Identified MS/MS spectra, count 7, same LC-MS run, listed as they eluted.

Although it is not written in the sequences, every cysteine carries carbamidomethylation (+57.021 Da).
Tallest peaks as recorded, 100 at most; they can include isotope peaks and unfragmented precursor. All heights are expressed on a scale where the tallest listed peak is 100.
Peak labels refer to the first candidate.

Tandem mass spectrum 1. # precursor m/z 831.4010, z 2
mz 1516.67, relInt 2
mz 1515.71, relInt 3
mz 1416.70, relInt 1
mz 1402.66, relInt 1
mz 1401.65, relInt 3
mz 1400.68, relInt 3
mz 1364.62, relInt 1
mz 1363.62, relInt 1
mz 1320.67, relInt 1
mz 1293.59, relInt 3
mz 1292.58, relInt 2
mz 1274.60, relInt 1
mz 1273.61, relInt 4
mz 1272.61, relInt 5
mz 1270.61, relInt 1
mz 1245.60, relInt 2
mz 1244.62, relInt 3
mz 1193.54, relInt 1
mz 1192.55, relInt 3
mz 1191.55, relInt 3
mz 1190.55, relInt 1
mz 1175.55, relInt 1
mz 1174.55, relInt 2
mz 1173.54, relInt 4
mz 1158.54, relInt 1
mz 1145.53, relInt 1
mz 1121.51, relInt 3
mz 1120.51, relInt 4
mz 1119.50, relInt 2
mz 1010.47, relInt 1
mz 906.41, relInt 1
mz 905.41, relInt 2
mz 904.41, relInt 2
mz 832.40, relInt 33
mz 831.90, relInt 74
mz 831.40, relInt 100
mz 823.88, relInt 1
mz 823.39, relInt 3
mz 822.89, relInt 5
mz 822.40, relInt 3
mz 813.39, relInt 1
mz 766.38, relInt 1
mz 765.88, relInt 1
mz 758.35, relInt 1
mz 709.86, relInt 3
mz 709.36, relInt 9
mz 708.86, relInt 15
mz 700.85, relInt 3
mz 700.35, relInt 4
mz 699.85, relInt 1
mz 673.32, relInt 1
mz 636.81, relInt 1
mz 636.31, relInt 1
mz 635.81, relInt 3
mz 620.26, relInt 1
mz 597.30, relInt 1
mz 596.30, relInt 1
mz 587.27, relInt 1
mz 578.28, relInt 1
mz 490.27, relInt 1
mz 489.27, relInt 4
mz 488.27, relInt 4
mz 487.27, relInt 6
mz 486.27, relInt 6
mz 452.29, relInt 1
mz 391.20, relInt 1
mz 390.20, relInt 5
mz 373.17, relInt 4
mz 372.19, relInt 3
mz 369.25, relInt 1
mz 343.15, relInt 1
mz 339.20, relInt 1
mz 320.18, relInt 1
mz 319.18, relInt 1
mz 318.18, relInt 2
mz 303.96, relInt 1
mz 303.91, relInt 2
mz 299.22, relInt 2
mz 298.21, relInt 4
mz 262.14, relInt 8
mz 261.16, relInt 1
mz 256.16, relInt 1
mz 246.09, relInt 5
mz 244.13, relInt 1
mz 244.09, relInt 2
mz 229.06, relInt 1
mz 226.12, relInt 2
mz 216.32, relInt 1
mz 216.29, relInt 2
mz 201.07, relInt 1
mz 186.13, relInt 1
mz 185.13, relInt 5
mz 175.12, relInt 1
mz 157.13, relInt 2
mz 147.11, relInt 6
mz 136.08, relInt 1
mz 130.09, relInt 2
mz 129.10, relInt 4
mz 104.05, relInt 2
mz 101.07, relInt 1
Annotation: 831.40 [p^2]; 831.90 [p^2 iso1]; 832.40 [p^2 iso2]; 708.86 [y12^2]; 709.36 [y12^2 iso1]; 262.14 [y2]; 147.11 [y1]; 1272.61 [b11]; 822.89 [p-NH3^2]; 390.20 [y3]; 246.09 [b2]; 700.35 [y12-NH3^2]; 1273.61 [b11 iso1]; 129.10 [y1-H2O]; 489.27 [y4]; 373.17 [y3-NH3]; 1173.54 [b10]; 1244.62 [a11]; 822.40 [b7]; 823.39 [p-NH3^2 iso1]; 700.85 [y12-NH3^2 iso1]; 1400.68 [b12]; 709.86 [y12^2 iso2]; 1515.71 [b13]; 372.19 [y3-H2O]; 130.09 [y1-NH3]; 1174.55 [b10 iso1]; 104.05 [Imm-M]; 244.09 [int(QD)]; 229.06 [b2-NH3]; 244.13 [y2-H2O]; 101.07 [Imm-Q]; 596.30 [b5]; 136.08 [Imm-Y]; 1416.70 [y12]; 766.38 [y13^2 iso1]; 1175.55 [b10 iso2]; 765.88 [y13^2]; 578.28 [b5-H2O]; 391.20 [int(YVQ)]; 597.30 [b5 iso1]; 490.27 [y4 iso1]; 1010.47 [b9]; 699.85 [y12-H2O^2]; 587.27 [b10^2]; 758.35 [b13^2]
Shortlist: {"MNPPRPETSYVQDK": 0.99}
PTMs: none | Calculated monoisotopic mass: 1660.7879 Da | Matched intensity: 78% | Order not shown by the fragments: P3-R5, P6-E7, T8-S9

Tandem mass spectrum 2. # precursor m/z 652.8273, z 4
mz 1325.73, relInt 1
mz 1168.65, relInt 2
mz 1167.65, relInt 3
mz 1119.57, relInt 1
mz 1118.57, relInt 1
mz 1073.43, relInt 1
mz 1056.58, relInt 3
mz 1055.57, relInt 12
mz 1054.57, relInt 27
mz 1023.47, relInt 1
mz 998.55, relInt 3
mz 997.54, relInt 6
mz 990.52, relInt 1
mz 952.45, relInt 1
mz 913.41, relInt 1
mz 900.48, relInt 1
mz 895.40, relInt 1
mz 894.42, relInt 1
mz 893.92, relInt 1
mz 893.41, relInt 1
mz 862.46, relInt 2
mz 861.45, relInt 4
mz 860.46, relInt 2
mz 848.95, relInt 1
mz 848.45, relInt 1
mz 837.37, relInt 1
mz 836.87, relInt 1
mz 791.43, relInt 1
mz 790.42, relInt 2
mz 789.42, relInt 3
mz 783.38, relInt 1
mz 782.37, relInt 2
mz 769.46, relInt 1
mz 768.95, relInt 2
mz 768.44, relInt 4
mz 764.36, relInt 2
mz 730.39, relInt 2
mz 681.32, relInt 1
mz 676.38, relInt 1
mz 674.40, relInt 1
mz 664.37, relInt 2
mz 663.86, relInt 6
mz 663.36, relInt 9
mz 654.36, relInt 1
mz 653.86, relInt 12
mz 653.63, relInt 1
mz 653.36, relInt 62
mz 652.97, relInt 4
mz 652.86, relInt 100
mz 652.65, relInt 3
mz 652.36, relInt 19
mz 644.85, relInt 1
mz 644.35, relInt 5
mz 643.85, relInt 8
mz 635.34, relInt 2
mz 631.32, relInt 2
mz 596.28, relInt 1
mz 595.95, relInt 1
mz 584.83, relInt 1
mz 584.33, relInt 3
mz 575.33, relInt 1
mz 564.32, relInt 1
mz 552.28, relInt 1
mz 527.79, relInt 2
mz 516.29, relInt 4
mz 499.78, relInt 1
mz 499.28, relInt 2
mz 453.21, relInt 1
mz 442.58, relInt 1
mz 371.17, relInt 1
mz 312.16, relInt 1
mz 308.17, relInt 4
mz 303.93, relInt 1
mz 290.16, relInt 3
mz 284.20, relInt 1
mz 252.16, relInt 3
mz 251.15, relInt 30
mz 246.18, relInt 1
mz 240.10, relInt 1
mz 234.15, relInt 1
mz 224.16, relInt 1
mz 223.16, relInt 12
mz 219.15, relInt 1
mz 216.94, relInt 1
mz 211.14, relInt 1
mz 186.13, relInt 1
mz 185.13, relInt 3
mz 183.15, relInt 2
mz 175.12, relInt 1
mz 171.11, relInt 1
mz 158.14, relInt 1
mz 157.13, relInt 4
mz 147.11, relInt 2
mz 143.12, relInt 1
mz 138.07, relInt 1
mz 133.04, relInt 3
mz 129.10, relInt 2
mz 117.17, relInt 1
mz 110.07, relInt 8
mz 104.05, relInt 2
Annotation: 663.36 [y13^2]; 110.07 [Imm-H]; 663.86 [y13^2 iso1]; 768.44 [y15^2]; 133.04 [Imm-C(cam)]; 782.37 [b7]; 104.05 [Imm-M]; 147.11 [y1]; 764.36 [b7-H2O]; 664.37 [y13^2 iso2]; 129.10 [y1-H2O]; 1119.57 [y21-NH3^2]; 552.28 [b5]; 453.21 [b4]; 848.45 [y16^2]; 895.40 [b8-H2O]; 681.32 [b6]; 913.41 [b8]; 371.17 [int(CPL)]; 1073.43 [b9]; 783.38 [b7 iso1]; 442.58 [y13^3]; 564.32 [y11^2]; 1325.73 [y13]; 848.95 [y16^2 iso1]
Shortlist: {"SHEVVETMCPLPTATTGNVHTAKK": 0.99}
PTMs: only the fixed ones | Calculated monoisotopic mass: 2607.2785 Da | Matched intensity: 12% | Order not shown by the fragments: S1-V4, P10-L11, P12-T13, A14-K23

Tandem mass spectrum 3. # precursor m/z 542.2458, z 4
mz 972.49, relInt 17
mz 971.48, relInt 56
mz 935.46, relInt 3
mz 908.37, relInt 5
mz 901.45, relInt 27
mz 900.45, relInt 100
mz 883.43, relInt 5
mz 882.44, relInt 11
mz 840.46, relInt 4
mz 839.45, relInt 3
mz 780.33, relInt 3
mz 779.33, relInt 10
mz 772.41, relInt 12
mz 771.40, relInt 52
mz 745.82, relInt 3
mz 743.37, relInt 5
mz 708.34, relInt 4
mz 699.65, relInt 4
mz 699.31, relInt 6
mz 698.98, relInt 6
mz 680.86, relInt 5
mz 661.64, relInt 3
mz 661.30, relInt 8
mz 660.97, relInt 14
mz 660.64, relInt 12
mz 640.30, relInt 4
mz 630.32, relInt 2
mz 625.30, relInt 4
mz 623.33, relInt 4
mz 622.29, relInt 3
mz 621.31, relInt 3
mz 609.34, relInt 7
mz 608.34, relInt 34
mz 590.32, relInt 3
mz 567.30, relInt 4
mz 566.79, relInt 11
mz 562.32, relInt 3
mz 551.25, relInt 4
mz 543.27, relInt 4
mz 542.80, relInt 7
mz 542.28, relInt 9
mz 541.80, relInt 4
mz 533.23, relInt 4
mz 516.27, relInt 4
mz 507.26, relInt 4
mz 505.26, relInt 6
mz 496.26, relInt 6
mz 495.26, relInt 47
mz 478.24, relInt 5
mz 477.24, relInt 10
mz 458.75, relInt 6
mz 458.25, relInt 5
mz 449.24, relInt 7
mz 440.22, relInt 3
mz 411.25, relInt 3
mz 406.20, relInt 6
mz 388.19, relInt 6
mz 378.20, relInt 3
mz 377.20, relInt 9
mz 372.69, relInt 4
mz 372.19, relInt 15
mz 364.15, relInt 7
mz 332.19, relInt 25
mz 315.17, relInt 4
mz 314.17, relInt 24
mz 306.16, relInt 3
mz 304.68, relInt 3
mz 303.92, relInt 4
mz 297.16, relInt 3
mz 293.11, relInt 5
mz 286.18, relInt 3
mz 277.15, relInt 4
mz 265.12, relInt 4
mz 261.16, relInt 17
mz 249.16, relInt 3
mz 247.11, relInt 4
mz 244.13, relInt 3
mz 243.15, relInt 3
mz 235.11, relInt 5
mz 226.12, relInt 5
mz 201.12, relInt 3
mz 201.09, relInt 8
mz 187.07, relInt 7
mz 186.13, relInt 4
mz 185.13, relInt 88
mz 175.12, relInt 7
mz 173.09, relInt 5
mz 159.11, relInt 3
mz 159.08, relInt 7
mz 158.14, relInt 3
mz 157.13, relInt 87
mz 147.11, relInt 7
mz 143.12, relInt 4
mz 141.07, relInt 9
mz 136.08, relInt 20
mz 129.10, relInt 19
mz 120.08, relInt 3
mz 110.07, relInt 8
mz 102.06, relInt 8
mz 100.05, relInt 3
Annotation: 136.08 [Imm-Y]; 660.97 [y18^3 iso1]; 660.64 [y18^3]; 779.33 [y8]; 377.20 [y3]; 110.07 [Imm-H]; 661.30 [y18^3 iso2]; 102.06 [Imm-E]; 175.12 [y1]; 159.08 [a2]; 187.07 [b2]; 698.98 [y19^3]; 505.26 [y5]; 908.37 [y9]; 780.33 [y8 iso1]; 120.08 [Imm-F]; 306.16 [y2]; 661.64 [y18^3 iso3]; 378.20 [y3 iso1]; 745.82 [y14^2]
Shortlist: {"ADGYRIPFNSHEGGCGAAMR": 0.90}
PTMs: only the fixed ones | Calculated monoisotopic mass: 2164.9531 Da | Matched intensity: 14% | Order not shown by the fragments: G3-I6, P7-H11, G13-C15, G16-A17
Likely interfering peptide: LAEYLYANK (2+, m/z 542.79): 147.11 [y1]; 185.13 [b2]; 261.16 [y2]; 314.17 [b3]; 332.19 [y3]; 477.24 [b4]; 495.26 [y4]; 590.32 [b5]; 608.34 [y5]; 771.40 [y6]; 900.45 [y7]; 971.48 [y8]

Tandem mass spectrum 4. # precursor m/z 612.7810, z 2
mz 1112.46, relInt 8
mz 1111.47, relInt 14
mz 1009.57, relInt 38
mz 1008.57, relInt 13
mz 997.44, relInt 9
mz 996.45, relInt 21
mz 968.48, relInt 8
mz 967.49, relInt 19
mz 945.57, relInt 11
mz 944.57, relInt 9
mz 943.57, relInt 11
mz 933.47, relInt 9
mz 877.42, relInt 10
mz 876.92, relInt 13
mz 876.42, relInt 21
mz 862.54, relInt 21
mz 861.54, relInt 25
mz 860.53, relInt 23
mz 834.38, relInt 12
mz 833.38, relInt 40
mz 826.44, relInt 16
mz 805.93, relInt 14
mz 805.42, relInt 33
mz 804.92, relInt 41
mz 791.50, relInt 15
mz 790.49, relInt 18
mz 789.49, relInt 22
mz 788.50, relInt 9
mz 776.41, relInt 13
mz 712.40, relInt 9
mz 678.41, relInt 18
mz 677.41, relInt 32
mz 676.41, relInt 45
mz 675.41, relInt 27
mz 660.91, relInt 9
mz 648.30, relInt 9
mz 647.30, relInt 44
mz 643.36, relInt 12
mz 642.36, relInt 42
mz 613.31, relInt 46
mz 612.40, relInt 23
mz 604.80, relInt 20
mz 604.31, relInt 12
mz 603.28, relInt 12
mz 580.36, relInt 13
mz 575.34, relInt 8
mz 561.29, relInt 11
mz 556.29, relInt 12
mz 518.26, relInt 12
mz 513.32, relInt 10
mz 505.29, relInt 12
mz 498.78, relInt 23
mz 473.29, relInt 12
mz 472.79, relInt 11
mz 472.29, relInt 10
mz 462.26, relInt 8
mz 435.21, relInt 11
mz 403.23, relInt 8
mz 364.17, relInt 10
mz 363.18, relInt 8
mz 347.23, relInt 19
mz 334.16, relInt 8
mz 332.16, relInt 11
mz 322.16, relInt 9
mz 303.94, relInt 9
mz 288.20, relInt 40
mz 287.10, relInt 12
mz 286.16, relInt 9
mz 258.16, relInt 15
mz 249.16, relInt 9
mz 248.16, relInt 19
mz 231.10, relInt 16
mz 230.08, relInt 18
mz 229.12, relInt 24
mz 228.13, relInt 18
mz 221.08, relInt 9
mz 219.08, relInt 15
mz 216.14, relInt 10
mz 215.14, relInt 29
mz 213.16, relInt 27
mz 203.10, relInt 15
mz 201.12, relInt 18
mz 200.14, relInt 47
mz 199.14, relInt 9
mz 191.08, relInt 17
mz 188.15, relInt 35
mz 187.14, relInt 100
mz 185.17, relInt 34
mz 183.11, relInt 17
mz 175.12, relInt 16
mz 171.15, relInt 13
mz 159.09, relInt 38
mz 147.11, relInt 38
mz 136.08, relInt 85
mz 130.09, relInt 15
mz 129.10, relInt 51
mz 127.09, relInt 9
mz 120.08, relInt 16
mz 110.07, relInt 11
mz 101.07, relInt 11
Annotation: 136.08 [Imm-Y]; 647.30 [y5]; 288.20 [y2]; 833.38 [y6]; 159.09 [Imm-W]; 229.12 [b2]; 996.45 [y7]; 201.12 [a2]; 175.12 [y1]; 1111.47 [y8]; 834.38 [y6 iso1]; 518.26 [y4]; 648.30 [y5 iso1]; 1112.46 [y8 iso1]; 403.23 [y3]
Shortlist: {"LDYWEDDLR": 0.99}
PTMs: none | Calculated monoisotopic mass: 1223.5459 Da | Matched intensity: 20% | Order not shown by the fragments: none

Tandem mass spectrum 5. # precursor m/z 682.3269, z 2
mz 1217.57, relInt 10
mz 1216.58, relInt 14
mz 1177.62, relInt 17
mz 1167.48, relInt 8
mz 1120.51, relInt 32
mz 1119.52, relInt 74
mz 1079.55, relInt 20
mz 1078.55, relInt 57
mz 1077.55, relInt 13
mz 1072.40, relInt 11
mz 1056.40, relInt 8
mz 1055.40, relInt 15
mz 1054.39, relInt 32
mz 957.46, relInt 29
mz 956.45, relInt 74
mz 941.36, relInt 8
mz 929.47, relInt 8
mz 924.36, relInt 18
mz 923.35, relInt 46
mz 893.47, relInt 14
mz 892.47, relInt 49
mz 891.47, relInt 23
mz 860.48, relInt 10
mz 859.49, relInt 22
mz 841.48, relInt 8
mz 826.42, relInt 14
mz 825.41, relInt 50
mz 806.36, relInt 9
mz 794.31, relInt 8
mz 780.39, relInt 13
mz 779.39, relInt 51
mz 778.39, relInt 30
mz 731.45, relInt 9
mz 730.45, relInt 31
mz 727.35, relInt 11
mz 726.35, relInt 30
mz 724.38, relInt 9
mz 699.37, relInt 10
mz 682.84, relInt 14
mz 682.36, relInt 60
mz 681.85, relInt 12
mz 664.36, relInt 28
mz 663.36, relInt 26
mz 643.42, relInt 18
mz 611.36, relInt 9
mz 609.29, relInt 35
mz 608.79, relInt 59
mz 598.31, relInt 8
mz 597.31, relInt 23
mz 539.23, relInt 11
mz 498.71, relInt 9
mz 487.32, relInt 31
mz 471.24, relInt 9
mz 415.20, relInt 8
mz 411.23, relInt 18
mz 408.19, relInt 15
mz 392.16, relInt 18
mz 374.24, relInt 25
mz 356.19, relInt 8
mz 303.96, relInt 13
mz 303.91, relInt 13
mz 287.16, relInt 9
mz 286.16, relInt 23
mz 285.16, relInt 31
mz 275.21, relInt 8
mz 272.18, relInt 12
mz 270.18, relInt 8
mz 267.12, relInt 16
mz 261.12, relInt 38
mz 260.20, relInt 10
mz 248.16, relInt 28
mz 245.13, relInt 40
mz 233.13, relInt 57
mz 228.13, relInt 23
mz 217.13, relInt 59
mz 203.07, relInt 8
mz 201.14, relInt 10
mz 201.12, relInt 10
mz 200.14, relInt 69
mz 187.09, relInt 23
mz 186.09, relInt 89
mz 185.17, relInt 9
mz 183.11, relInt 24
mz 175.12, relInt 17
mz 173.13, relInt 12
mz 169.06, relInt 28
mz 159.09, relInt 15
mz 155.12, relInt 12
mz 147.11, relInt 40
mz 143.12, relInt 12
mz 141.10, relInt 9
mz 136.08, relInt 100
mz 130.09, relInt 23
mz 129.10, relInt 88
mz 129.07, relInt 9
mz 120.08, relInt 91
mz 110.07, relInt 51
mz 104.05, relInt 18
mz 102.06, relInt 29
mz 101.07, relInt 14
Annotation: 136.08 [Imm-Y]; 120.08 [Imm-F]; 129.10 [y1-H2O]; 956.45 [y7]; 1119.52 [y8]; 608.79 [y9^2]; 217.13 [a2]; 825.41 [y6]; 147.11 [y1]; 245.13 [b2]; 609.29 [y9^2 iso1]; 1120.51 [y8 iso1]; 726.35 [y5]; 957.46 [y7 iso1]; 102.06 [Imm-E]; 248.16 [y2]; 597.31 [y4]; 130.09 [y1-NH3]; 411.23 [y3]; 392.16 [int(PYM)]; 104.05 [Imm-M]; 408.19 [b3]; 159.09 [Imm-W]; 1216.58 [y9]; 826.42 [y6 iso1]; 539.23 [b4]; 727.35 [y5 iso1]; 1217.57 [y9 iso1]; 806.36 [int(PYMVEW)]; 598.31 [y4 iso1]; 415.20 [int(VEW)]
Shortlist: {"FPYMVEWYTK": 0.99}
PTMs: none | Calculated monoisotopic mass: 1362.6318 Da | Matched intensity: 42% | Order not shown by the fragments: none

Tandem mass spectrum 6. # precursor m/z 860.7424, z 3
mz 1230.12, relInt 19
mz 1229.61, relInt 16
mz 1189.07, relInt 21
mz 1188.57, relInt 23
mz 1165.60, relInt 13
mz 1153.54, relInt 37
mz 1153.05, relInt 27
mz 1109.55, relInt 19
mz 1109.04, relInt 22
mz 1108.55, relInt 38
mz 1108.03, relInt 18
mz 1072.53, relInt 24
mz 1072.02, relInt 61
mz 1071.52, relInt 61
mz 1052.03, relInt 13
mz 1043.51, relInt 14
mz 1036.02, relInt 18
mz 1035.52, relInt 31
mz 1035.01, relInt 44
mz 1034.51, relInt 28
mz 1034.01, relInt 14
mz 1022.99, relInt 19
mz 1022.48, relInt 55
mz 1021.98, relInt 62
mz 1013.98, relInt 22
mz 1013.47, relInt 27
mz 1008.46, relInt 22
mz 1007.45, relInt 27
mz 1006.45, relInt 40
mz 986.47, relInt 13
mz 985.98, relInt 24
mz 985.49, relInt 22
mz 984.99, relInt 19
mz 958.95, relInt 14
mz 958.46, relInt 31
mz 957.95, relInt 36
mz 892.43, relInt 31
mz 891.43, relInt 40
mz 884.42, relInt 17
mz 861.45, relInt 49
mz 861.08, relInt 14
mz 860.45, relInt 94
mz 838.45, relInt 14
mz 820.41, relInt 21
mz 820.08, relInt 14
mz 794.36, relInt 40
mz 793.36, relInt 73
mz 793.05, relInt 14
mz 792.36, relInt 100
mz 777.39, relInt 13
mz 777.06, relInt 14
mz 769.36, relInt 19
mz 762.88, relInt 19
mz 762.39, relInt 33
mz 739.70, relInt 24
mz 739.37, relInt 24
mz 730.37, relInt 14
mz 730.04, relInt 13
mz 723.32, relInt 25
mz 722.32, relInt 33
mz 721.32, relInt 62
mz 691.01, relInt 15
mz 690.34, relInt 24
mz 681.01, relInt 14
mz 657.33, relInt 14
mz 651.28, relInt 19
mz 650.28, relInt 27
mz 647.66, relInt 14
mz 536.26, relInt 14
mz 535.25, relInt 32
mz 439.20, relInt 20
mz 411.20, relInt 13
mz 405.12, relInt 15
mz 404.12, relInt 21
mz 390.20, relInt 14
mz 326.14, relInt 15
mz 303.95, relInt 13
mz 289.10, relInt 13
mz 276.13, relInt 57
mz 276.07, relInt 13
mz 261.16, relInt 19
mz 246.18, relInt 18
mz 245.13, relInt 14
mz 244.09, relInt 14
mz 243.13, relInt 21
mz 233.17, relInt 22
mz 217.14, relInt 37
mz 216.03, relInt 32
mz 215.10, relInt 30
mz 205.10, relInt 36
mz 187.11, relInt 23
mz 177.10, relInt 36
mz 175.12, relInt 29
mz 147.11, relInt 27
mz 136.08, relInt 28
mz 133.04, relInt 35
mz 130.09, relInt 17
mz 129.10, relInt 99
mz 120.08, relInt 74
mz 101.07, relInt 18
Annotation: 120.08 [Imm-F]; 1021.98 [y17^2]; 1071.52 [y18^2]; 1072.02 [y18^2 iso1]; 276.13 [b3]; 1022.48 [y17^2 iso1]; 957.95 [y16^2]; 205.10 [b2]; 177.10 [a2]; 762.39 [y13^2]; 958.46 [y16^2 iso1]; 175.12 [y1]; 136.08 [Imm-Y]; 1013.47 [y17-NH3^2]; 1153.05 [y19^2]; 1188.57 [y20^2]; 1189.07 [y20^2 iso1]; 439.20 [b4]; 762.88 [y13^2 iso1]; 1022.99 [y17^2 iso2]; 101.07 [Imm-Q]; 884.42 [y15^2]; 958.95 [y16^2 iso2]; 838.45 [y7]; 411.20 [a4]
Shortlist: {"GFAYVQFEDVRDAEDALHNLDR": 0.90}
PTMs: none | Calculated monoisotopic mass: 2579.2041 Da | Matched intensity: 30% | Order not shown by the fragments: G1-F2, E8-D9, V10-D15, A16-D21
Likely interfering peptide: MIKPFFHSLCDKYSNVVFLEVDVDDCQDVAADCEVK (5+, m/z 859.40): 147.11 [y1]; 245.13 [b2]; 246.18 [y2]; 535.25 [y4]; 650.28 [y5]; 721.32 [y6]; 792.36 [y7]; 891.43 [y8]; 1006.45 [y9]

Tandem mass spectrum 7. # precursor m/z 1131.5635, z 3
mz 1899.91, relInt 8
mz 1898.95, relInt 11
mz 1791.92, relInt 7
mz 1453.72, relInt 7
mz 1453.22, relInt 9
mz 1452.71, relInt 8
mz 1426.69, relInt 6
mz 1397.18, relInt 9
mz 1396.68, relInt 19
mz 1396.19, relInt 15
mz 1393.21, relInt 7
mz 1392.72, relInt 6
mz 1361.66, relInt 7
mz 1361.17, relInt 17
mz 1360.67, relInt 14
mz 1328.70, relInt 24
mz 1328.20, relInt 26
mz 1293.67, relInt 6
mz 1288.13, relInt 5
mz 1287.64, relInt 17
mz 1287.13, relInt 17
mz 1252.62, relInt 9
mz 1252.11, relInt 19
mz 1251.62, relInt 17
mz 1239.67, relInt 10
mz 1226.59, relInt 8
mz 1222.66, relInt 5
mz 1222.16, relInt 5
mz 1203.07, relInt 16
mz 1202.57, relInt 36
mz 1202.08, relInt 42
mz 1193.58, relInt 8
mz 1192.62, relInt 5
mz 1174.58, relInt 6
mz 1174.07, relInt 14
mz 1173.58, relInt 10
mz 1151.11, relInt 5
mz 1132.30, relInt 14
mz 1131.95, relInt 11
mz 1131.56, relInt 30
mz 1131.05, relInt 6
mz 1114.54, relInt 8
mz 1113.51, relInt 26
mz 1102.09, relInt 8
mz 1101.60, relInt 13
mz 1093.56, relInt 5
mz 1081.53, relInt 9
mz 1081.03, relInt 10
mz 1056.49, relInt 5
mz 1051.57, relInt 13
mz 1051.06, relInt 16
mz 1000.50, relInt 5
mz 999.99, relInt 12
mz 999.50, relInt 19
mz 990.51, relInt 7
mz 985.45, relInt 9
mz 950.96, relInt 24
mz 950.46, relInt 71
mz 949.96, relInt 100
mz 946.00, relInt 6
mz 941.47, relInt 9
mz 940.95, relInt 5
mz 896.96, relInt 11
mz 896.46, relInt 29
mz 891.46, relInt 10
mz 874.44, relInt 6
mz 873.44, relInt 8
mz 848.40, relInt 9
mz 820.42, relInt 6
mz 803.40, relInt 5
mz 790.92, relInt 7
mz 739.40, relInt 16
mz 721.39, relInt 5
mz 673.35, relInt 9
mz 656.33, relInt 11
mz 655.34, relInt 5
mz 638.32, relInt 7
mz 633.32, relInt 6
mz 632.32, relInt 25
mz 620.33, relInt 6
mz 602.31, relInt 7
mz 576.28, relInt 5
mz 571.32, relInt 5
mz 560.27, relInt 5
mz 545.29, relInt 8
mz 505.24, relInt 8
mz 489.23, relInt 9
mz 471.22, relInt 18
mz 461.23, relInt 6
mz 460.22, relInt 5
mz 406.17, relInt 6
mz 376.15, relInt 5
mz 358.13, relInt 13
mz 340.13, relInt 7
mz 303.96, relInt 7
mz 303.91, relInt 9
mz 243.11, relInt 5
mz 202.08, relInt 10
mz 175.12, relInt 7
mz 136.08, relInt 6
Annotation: 949.96 [y18^2]; 950.46 [y18^2 iso1]; 1202.08 [y23^2]; 1202.57 [y23^2 iso1]; 1131.56 [p^3]; 1113.51 [y10]; 632.32 [y5]; 950.96 [y18^2 iso2]; 1396.68 [y27^2 iso1]; 999.50 [y19^2]; 1252.11 [y24^2 iso1]; 471.22 [b5-H2O]; 1287.13 [y25^2]; 1287.64 [y25^2 iso1]; 1361.17 [y26^2 iso1]; 1251.62 [y24^2]; 1203.07 [y23^2 iso2]; 1396.19 [y27^2]; 1360.67 [y26^2]; 358.13 [b4-H2O]; 999.99 [y19^2 iso1]; 656.33 [b7-NH3]; 1081.03 [y20^2]; 202.08 [b2]; 1173.58 [y22^2]; 891.46 [b9]; 985.45 [y8]; 673.35 [b7]; 1252.62 [y24^2 iso2]; 1453.22 [y28^2 iso1]; 1081.53 [y20^2 iso1]; 848.40 [y7]; 1397.18 [y27^2 iso2]; 489.23 [b5]; 1226.59 [y11]; 1193.58 [y23-NH3^2]; 545.29 [y4]; 1452.71 [y28^2]; 873.44 [b9-H2O]; 990.51 [y19-H2O^2]; 602.31 [b6]; 1361.66 [y26^2 iso2]; 1453.72 [y28^2 iso2]; 175.12 [y1]; 820.42 [b8]; 874.44 [b9-H2O iso1]; 633.32 [y5 iso1]; 406.17 [int(GGQY)]; 1426.69 [y13]; 136.08 [Imm-Y]; 1288.13 [y25^2 iso2]; 376.15 [b4]; 803.40 [b8-NH3]; 655.34 [b7-H2O]; 1000.50 [y19^2 iso2]; 243.11 [int(GGQ)]; 940.95 [y18-H2O^2]; 1093.56 [y32^3]; 1056.49 [y9]
Shortlist: {"NSSSIIAFAVGGQYVPGNGFSLIGAHTDSPCLR": 0.99}
PTMs: only the fixed ones | Calculated monoisotopic mass: 3391.6619 Da | Matched intensity: 69% | Order not shown by the fragments: G12-Q13, P16-F20, S21-L22, T27-D28, P30-L32

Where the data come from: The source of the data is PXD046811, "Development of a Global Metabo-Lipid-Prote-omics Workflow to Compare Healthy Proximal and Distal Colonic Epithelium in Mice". Sample source (organism): Mus musculus. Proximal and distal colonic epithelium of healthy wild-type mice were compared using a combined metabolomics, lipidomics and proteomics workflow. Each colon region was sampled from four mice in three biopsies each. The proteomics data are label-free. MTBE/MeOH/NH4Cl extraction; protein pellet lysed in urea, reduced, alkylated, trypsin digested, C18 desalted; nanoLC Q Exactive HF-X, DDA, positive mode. Sample details: genotype: wild type; health: healthy. Proteins were proteolysed with trypsin. Which instrument and fragmentation? Q Exactive HF-X and HCD.